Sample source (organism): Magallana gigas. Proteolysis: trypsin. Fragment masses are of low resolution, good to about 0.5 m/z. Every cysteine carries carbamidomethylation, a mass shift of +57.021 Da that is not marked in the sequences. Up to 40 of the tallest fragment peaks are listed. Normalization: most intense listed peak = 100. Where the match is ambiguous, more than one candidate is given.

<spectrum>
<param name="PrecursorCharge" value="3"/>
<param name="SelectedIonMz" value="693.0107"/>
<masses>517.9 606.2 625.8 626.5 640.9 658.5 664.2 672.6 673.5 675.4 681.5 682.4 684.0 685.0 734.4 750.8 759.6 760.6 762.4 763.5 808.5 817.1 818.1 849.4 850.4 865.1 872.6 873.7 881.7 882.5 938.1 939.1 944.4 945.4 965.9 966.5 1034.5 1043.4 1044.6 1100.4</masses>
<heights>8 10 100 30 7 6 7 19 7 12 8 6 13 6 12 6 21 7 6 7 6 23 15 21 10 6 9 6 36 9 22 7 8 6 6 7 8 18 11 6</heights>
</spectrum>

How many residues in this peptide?
The peptide is 19 residues long.

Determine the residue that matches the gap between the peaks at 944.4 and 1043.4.
The step is 99.0; valine (V) has residue mass 99.1 and matches it.

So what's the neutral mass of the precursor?
The neutral mass is 2076.010 Da, from (m/z − 1.00728) × 3.

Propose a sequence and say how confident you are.
SDLEDERVVGKDQGMSLAK (99%)

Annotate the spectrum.
517.9 = y10^2+ | 606.2 = y6 | 625.8 = y17^3+ | 672.6 = b12^2+ | 734.4 = y7 | 759.6 = y14^2+ | 817.1 = y15^2+ | 849.4 = y8 | 850.4 = y8 isotope | 872.6 = y16-H2O^2+ | 881.7 = y16^2+ | 938.1 = y17^2+ | 944.4 = b8 | 965.9 = b18^2+ | 1034.5 = y10 | 1043.4 = b9 | 1044.6 = b9 isotope | 1100.4 = b10

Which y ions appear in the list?
y6, y7, y8, y10, y14, y15, y16 and y17.

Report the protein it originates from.
small monomeric GTPase (A0A8W8LJN0), residues 123 to 141 (not unique: other genes encoding it, 6).

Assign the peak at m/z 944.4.
At m/z 944.4 the ion is b8, which denotes the first 8 residues (SDLEDERV), charge 1+.